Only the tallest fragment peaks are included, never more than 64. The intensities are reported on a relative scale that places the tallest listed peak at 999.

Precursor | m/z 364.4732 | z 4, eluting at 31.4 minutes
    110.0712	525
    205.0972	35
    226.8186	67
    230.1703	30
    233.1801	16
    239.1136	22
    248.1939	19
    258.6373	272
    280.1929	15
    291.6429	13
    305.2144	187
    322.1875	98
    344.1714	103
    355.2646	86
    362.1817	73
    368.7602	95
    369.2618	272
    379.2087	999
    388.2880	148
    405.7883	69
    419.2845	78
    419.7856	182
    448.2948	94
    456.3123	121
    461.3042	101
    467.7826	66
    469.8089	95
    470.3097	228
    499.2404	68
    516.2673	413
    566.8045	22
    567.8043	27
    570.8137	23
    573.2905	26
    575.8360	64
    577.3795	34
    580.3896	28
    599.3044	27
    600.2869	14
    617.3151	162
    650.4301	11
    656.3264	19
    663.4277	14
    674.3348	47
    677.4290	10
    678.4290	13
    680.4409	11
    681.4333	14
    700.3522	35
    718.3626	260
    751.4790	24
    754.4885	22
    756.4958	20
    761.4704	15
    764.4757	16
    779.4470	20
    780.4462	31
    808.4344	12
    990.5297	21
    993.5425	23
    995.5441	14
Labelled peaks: y2 = 322.1875; y3 = 379.2087; y4 = 516.2673; y4^2 = 258.6373; y5 = 617.3151; y6 = 718.3626; b1^2 = 369.2618; b2^2 = 419.7856; b3^2 = 470.3097; y3-NH3 = 362.1817; y4-NH3 = 499.2404; y5-H2O = 599.3044; y5-NH3 = 600.2869; y6-H2O = 700.3522; b3-H2O^2 = 461.3042; internal-GF = 205.0972; internal-TH = 239.1136; immonium H = 110.0712; cleaved tag = 305.2144
Putative peptide: [TMTpro]-K[TMTpro]TTHGFR
Confidence in the match: 99%
Could also be: none close
Mods: a TMTpro tag on the N-terminus and a TMTpro tag on K1
Formula: C53[13C]14H109N15[15N]4O16
Calculated monoisotopic mass: 1453.8651 Da
Mass error: -0.9 ppm
Intensity explained: 70%
Measured neutral mass: 1453.864 Da

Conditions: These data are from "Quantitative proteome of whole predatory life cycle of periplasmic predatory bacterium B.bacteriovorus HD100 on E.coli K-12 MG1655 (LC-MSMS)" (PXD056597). Sample: Bdellovibrio bacteriovorus HD100. The study measures the proteome of the predatory bacterium Bdellovibrio bacteriovorus HD100 across its whole predatory life cycle on Escherichia coli K-12 MG1655 prey, sampling from 15 min to 7 h after mixing, plus attack-phase predator and prey-only controls. Each biological replicate (five in total) was TMTpro 18-plex labelled with a pooled reference, then fractionated at high pH before LC-MS/MS. The peptides result from digestion with trypsin. Spectra were acquired on Orbitrap Fusion Lumos.